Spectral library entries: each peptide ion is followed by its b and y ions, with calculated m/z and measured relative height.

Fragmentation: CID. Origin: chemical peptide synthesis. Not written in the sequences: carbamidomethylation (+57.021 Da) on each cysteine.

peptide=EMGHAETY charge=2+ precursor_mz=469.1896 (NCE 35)
182.08	100	y1
261.09	2	b2
283.13	61	y2
310.64	5	y5++
339.15	2	y6++
378.65	11	b7++
404.67	2	y7++
412.17	2	y3
455.17	15	b4
483.21	2	y4
526.21	3	b5
655.25	20	b6
677.29	12	y6
756.30	41	b7

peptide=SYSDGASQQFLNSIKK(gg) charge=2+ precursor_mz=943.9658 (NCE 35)
261.16	1	y1
338.13	1	b3
389.25	84	y2
453.16	8	b4
502.33	27	y3
510.18	4	b5
546.31	6	y8++
581.22	8	b6
589.37	70	y4
610.34	10	y9++
653.86	9	y10++
668.25	14	b7
689.38	2	y11++
703.41	96	y5
717.89	84	y12++
775.40	35	y13++
796.31	20	b8
813.89	9	b15++
816.49	84	y6
818.92	100	y14++
900.45	17	y15++
924.37	21	b9
963.56	75	y7
1071.44	20	b10
1091.62	47	y8
1184.52	22	b11
1219.68	26	y9
1298.56	21	b12
1306.71	90	y10
1377.75	12	y11
1385.60	8	b13
1434.77	22	y12
1498.68	19	b14
1549.80	7	y13
1626.78	22	b15
1636.83	7	y14

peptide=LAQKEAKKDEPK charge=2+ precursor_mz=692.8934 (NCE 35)
244.17	29	y2
373.21	17	y3
441.28	4	b4
488.24	21	y4
570.32	18	b5
571.31	32	b10++
616.33	15	y5
619.84	24	b11++
636.35	17	y11++
641.36	20	b6
744.43	10	y6
769.46	21	b7
815.46	26	y7
897.55	22	b8
944.50	44	y8
1012.58	53	b9
1072.60	20	y9
1141.62	100	b10
1200.66	2	y10

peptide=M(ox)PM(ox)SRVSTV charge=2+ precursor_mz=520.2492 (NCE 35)
219.13	25	y2
245.10	25	b2
306.17	10	y3
367.67	6	b6++
392.13	10	b3
398.21	19	y7++
405.23	6	y4
411.19	25	b7++
446.73	29	y8++
461.71	83	b8++
479.16	100	b4
561.34	10	y5
635.26	17	b5
648.37	40	y6
734.33	29	b6
795.40	69	y7
821.36	31	b7
892.46	21	y8
922.41	8	b8

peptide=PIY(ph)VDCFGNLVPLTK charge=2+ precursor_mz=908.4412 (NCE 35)
361.24	5	y3
421.26	4	y8++
454.17	26	b3
458.30	100	y4
553.24	37	b4
557.37	20	y5
574.81	2	y10++
632.32	9	y11++
668.27	34	b5
670.45	11	y6
681.86	5	y12++
784.49	31	y7
803.37	13	y13++
828.30	26	b6
841.51	19	y8
859.91	45	y14++
975.37	15	b7
988.58	9	y9
1032.39	27	b8
1146.43	15	b9
1148.61	39	y10
1259.52	13	b10
1263.64	63	y11
1358.59	49	b11
1362.71	30	y12
1455.64	2	b12
1568.72	6	b13
1605.74	14	y13
1669.77	3	b14

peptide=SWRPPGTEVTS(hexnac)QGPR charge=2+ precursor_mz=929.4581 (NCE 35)
274.12	3	b2
329.19	2	y3
430.22	49	b3
457.25	2	y4
527.27	1	b4
556.28	1	b10++
714.85	22	y12++
765.37	1	b12++
782.39	1	b7
792.90	8	y13++
793.88	1	b13++
848.41	3	y6
885.94	2	y14++
911.44	30	b8
947.48	18	y7
1010.51	3	b9
1076.52	4	y8
1111.55	3	b10
1177.57	2	y9
1234.59	14	y10
1331.64	5	y11
1401.66	1	b11
1428.70	100	y12
1529.72	2	b12
1586.74	2	b13
1683.80	2	b14

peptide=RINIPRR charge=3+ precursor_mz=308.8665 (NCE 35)
175.12	23	y1
214.64	8	y3++
270.19	7	b2
271.18	4	y4++
328.20	8	y5++
331.22	2	y2
375.74	21	b6++
384.24	100	b3
428.27	14	y3
497.32	7	b4

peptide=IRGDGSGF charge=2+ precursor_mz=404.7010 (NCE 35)
166.09	55	y1
223.11	43	y2
270.19	8	b2
310.14	5	y3
322.16	6	b7++
327.21	23	b3
367.16	3	y4
442.24	5	b4
499.26	7	b5
539.21	8	y6
586.29	60	b6
643.32	100	b7
695.31	3	y7

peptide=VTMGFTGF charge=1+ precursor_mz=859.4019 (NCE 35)
324.16	11	y3
389.19	7	b4
471.22	14	y4
528.25	28	y5
536.25	64	b5
637.30	60	b6
659.29	100	y6
694.32	51	b7
760.33	17	y7

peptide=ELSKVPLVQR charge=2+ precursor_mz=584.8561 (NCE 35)
175.12	2	y1
243.13	2	b2
303.18	2	y2
330.17	2	b3
356.23	1	y6++
402.25	1	y3
420.28	3	y7++
458.26	7	b4
463.79	12	y8++
515.33	1	y4
520.33	6	y9++
557.33	17	b5
612.38	100	y5
711.45	27	y6
839.55	4	y7
926.58	6	y8
994.59	1	b9

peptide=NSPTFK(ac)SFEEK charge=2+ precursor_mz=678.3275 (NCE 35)
202.08	1	b2
276.16	1	y2
405.20	1	y3
529.26	2	y8++
552.27	2	y4
577.79	100	y9++
621.31	7	y10++
639.30	10	y5
717.36	3	b6
809.40	6	y6
956.47	4	y7
1057.52	2	y8
1080.50	1	b9
1154.57	17	y9
1209.54	2	b10

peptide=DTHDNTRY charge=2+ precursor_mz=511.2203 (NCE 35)
292.11	3	b5++
338.18	1	y2
354.14	6	b3
403.18	100	y6++
420.68	20	b7++
439.23	3	y3
453.71	59	y7++
469.17	6	b4
553.27	12	y4
583.21	2	b5
668.30	27	y5
805.36	5	y6

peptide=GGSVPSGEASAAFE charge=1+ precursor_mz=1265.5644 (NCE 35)
671.30	8	b8
724.31	6	y7
742.34	3	b9
781.34	1	y8
829.37	2	b10
900.41	10	b11
965.42	100	y10
971.44	17	b12
1064.49	6	y11
1118.51	28	b13
1151.52	3	y12
1208.54	1	y13

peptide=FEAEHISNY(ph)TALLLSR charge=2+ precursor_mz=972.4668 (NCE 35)
375.24	10	y3
477.20	2	b4
488.32	14	y4
586.23	6	b9++
601.40	6	y5
614.26	18	b5
672.44	6	y6
727.34	39	b6
734.37	27	y12++
773.49	8	y7
785.35	1	b13++
798.89	3	y13++
814.37	5	b7
834.41	30	y14++
898.93	2	y15++
928.42	3	b8
1016.52	6	y8
1130.56	13	y9
1171.45	5	b9
1217.59	100	y10
1272.49	2	b10
1330.68	29	y11
1343.53	4	b11
1456.61	13	b12
1467.74	6	y12
1569.70	12	b13
1682.78	6	b14